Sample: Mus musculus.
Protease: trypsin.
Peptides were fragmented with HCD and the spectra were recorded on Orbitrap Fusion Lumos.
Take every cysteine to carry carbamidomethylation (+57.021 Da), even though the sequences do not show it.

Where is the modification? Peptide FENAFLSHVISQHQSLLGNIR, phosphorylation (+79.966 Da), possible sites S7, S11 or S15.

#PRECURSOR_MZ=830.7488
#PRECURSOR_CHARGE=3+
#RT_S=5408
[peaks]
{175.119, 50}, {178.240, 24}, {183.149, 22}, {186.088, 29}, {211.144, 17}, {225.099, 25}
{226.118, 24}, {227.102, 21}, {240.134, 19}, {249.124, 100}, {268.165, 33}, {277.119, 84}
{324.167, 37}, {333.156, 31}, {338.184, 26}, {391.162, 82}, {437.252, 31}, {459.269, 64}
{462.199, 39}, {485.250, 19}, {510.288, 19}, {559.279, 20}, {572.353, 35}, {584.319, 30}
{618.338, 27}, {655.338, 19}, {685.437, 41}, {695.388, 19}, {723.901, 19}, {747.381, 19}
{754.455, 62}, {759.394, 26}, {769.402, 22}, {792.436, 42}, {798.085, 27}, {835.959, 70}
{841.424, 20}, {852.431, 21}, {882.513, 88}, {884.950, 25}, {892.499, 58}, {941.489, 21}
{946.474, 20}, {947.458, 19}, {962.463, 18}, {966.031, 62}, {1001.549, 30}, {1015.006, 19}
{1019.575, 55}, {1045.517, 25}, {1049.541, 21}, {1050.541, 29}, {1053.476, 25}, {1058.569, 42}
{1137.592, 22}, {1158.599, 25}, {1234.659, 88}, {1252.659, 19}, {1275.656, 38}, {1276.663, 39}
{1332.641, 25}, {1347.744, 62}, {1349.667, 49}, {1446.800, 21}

Evidence: y9++ at 559.279 and y7 at 852.431. Fits S15. Does not fit S11. Localization to S15 is in line with b9 at 1045.517, b10 at 1158.599 and y11 at 1332.641; localization to S7 is not. The position is S15, as in FENAFLSHVISQHQS[Phospho]LLGNIR.

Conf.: 99%
Assigned peaks: [(175.119, "y1"), (186.088, "int(NA)"), (225.099, "int(SH)"), (249.124, "a2"), (277.119, "b2"), (324.167, "int(SHV)"), (333.156, "int(NAF)"), (338.184, "int(LSH)"), (391.162, "b3"), (437.252, "int(LSHV)"), (459.269, "y4"), (462.199, "b4"), (485.250, "int(FLSH)"), (510.288, "y9-H3PO4++"), (559.279, "y9++"), (572.353, "y5"), (685.437, "y6"), (754.455, "y7-H3PO4"), (792.436, "y14-H3PO4++"), (798.085, "prec-H3PO4+++"), (835.959, "y15-H3PO4++"), (841.424, "y14++"), (852.431, "y7"), (882.513, "y8-H3PO4"), (884.950, "y15++"), (892.499, "y16-H3PO4++"), (941.489, "y16++"), (966.031, "y17-H3PO4++"), (1001.549, "y18-H3PO4++"), (1019.575, "y9-H3PO4"), (1045.517, "b9"), (1050.541, "y18++"), (1058.569, "y19-H3PO4++"), (1158.599, "b10"), (1234.659, "y11-H3PO4"), (1332.641, "y11"), (1347.744, "y12-H3PO4")]